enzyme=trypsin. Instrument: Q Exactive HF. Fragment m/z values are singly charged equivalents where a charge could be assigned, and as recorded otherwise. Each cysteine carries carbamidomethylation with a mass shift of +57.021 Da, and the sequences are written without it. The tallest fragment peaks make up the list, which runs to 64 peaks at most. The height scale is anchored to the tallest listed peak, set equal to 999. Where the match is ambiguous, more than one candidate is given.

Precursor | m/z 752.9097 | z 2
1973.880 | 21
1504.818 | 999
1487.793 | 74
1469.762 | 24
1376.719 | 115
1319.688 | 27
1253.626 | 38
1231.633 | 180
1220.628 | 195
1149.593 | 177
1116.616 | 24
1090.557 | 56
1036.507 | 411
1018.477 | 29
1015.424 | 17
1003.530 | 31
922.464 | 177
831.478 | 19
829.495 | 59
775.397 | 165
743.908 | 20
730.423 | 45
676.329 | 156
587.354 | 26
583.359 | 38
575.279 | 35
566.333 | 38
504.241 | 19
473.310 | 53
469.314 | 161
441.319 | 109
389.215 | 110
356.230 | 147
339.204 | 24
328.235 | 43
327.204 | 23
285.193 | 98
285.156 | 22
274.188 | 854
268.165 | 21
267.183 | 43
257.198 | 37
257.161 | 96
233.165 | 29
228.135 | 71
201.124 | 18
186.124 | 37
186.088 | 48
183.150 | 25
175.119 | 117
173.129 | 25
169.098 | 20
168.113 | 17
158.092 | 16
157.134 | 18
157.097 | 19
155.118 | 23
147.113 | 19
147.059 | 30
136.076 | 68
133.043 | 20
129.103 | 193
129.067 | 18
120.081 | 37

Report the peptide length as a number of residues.
14 residues in total.

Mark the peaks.
y1 +R 175.12
y2 +V 274.19
y3 +D 389.22
y4 +D 504.24
y5 +A 575.28
y6 +T 676.33
y7 +V 775.40
y8 +F 922.46
y9 +N 1036.51
y10 +I 1149.59
y11 +A 1220.63
y12 +V 1319.69
y13 +G 1376.72
b2 +KG 186.12
b3 +V 285.19
b4 +A 356.23
b5 +I 469.31
b6 +N 583.36
b7 +F 730.42
b8 +V 829.50
b11 +TAD 1116.62
b12 +D 1231.63
y1-NH3 158.09
y2-NH3 257.16
b2-H2O 168.11
b2-NH3 169.10
b3-H2O 267.18
b3-NH3 268.17
b4-NH3 339.20
b6-NH3 566.33
a3 257.20
a4 328.24
a5 441.32
prec-H2O++ 743.91
prec 1504.82
internal GV-CO 129.10
internal GV 157.10
internal VT-CO 173.13
internal VT 201.12
internal IN 228.14
imm(F) 120.08

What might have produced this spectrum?
KGVAINFVTADDVR (99%)

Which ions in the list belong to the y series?
y1, y2, y3, y4, y5, y6, y7, y8, y9, y10, y11, y12 and y13.